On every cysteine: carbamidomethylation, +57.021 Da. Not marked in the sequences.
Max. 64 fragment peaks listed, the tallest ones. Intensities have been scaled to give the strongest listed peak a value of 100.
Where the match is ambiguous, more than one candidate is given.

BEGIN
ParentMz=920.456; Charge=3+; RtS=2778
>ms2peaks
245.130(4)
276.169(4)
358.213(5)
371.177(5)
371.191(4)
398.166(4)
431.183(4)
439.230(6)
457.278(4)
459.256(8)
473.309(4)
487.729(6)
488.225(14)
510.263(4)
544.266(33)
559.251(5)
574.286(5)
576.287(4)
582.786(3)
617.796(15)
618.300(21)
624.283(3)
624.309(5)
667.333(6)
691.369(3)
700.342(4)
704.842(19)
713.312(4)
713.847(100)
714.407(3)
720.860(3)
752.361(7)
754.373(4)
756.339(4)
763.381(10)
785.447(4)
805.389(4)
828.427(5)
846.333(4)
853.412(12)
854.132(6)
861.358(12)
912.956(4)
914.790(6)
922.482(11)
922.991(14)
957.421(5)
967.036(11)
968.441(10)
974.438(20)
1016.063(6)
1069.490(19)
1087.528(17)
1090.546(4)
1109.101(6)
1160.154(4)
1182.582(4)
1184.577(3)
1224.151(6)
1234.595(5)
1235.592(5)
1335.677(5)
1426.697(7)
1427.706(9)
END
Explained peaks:
245.13: int(PF)
276.17: y2
358.21: int(PFL)
439.23: y3
457.28: int(LFVP)
459.26: int(PFLT)
473.31: int(ILFV)
510.26: y4
574.29: int(PFLTD)
582.79: y10-H2O^2+
624.31: y5
704.84: y12-H2O^2+
713.85: y12^2+
752.36: y6
754.37: y13-H2O^2+
763.38: y13^2+
853.41: y7
861.36: b8
914.79: precursor-NH3^3+
957.42: b9-NH3
968.44: y8
974.44: b9
1069.49: y9
1087.53: b10
1182.58: y10
1234.60: b11
1235.59: b11 M+1
1426.70: y12
1427.71: y12 M+1
Call: LLADEGM(+15.99)N(+0.98)ILFVPFLTDTQNAYTR 0.75
Observed mass: 2758.346 Da

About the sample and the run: Taxon: Flavobacterium sp. F52. Recorded for this sample: material: whole cells; medium: minimal A medium with glucose. Protease: trypsin. The measurements were made on Orbitrap Fusion.